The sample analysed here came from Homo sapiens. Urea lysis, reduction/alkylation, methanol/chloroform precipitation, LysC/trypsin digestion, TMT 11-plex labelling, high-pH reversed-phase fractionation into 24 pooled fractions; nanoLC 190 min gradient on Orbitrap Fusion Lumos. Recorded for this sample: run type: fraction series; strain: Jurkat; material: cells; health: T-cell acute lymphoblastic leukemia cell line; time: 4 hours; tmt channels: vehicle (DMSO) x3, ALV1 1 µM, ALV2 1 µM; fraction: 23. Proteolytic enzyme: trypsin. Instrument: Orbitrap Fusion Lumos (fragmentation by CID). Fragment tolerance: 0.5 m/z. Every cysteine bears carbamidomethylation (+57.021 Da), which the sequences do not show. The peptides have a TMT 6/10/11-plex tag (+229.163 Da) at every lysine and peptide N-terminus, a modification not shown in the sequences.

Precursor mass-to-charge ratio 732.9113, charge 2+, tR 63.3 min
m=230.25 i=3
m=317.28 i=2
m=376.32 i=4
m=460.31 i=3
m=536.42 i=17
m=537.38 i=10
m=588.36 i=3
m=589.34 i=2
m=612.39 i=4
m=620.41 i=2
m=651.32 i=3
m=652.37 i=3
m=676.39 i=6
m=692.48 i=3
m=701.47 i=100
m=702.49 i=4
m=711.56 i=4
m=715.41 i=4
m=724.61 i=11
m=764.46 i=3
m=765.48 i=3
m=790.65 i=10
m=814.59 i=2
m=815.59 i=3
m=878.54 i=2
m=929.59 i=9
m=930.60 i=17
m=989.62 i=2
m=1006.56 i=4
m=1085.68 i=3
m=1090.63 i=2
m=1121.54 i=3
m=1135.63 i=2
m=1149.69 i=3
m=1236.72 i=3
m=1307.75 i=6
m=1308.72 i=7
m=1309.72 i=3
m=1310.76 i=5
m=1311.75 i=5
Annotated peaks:
701.47: b4
536.42: y2
929.59: b6
702.49: b4 13C
376.32: y1
460.31: b2
651.32: y3
764.46: y4
588.36: b3
814.59: b5
Hits:
* TEQLLDCK (0.99)
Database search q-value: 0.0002; Species: Homo sapiens; Order taken from the database: T1-E2